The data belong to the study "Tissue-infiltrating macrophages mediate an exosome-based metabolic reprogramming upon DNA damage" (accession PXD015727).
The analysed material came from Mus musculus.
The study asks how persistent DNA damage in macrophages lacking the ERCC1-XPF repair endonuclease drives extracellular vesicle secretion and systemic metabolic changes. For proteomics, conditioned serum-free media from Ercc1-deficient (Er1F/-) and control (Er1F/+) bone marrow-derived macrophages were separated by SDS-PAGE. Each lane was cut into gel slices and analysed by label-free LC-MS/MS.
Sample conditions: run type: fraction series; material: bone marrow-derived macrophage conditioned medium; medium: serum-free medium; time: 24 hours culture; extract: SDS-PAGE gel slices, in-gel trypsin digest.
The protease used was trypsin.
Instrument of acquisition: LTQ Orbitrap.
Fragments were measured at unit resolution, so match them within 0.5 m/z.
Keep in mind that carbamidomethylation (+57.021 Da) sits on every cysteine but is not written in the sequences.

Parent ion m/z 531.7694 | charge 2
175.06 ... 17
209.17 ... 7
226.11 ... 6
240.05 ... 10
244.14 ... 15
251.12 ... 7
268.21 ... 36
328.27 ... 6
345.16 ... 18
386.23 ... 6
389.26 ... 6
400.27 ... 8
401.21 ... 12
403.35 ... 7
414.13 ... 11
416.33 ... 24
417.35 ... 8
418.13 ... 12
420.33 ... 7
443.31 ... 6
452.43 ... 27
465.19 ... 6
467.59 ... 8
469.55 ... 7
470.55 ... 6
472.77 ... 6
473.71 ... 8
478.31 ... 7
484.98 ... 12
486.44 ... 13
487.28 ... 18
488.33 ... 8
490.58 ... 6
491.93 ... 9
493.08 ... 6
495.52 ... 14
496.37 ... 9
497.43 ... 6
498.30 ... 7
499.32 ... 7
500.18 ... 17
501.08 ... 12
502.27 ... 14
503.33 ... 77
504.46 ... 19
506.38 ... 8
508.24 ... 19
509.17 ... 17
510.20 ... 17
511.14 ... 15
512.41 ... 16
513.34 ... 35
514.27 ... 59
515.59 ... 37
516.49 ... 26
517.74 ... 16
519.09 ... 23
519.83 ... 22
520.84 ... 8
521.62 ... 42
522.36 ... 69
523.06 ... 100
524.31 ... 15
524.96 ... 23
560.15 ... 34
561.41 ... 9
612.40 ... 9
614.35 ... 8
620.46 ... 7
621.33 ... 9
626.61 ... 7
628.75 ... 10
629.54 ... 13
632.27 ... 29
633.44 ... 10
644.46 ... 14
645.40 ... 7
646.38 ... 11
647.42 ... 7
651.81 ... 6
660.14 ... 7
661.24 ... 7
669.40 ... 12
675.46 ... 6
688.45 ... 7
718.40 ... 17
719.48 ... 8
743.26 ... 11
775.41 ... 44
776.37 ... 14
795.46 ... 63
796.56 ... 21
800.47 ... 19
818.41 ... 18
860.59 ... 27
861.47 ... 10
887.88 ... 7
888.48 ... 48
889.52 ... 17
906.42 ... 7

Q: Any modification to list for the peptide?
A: Yes, the peptide bears cyclisation to pyroglutamate on the N-terminus.

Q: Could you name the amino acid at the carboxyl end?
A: The residue is arginine (R).

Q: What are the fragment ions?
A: 175.06 y1 +R | 345.16 y3 +GL | 416.33 y4 +A | 503.33 y5 +S | 632.27 y6 +E | 795.46 y7 +Y | 268.21 b2 +(-17.03)-QR | 560.15 b4 +YE | 718.40 b6 +SA | 775.41 b7 +G | 888.48 b8 +L | 328.27 y3-NH3 | 614.35 y6-H2O | 251.12 b2-NH3 | 403.35 a3 | 523.06 prec-H2O²⁺ | 417.35 y4 iso1 | 504.46 y5 iso1 | 633.44 y6 iso1 | 719.48 b6 iso1 | 776.37 b7 iso1 | 796.56 y7 iso1 | 889.52 b8 iso1

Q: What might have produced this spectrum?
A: (-17.03)-QRYESAGLR [99%]

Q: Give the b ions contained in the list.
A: b2, b4, b6, b7 and b8.

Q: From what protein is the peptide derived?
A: Phosphoribosylformylglycinamidine synthase (Pfas, Q5SUR0), residues 965 to 973.

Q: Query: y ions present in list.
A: y1, y3, y4, y5, y6 and y7.